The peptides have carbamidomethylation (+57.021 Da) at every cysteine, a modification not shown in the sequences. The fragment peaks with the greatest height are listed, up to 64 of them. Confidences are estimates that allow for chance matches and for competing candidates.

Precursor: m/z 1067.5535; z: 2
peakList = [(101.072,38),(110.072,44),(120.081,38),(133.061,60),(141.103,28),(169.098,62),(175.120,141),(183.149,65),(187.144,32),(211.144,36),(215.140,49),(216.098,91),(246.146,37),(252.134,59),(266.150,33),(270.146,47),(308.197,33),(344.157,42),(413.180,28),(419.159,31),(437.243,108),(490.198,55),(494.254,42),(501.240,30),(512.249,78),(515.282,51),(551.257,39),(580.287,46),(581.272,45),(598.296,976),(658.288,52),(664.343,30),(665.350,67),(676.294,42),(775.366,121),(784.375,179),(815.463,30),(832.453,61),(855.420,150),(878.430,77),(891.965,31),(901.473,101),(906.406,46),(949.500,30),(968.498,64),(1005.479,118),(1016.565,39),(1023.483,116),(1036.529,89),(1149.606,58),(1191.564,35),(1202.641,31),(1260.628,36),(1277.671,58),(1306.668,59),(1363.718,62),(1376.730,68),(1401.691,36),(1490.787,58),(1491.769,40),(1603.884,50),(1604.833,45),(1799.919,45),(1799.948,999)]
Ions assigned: 665.350 (y(5)), 949.500 (y(8)), 1036.529 (y(9)), 1149.606 (y(10)), 1277.671 (y(11)), 1376.730 (y(12)), 1491.769 (y(13)), 1604.833 (y(14)), 216.098 (b(2)), 344.157 (b(3)), 1260.628 (y(11)-NH3), 413.180 (b(4)-H2O), 512.249 (b(5)-H2O), 101.072 (Q immonium), 120.081 (F immonium)
Rank 1: SQQSVLN(deam)VQLSNAVEELFK (90%)
Formula: C93H152N24O33 | Monoisotopic mass: 2133.0954 Da | Protein: Paraflagellar rod component (Tb08.29O9.260, Q580G8) | Species: Trypanosoma brucei | Measured neutral mass: 2133.092 Da

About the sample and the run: The origin of the sample is Trypanosoma brucei. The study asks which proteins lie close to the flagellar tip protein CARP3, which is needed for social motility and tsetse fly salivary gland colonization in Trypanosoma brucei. Sample conditions: material: cells; time: bloodstream form. Proteolysis: trypsin. The mass spectrometer used for acquisition was Q Exactive. Processing: isotope clusters collapsed and converted to charge 1; other peaks left as measured.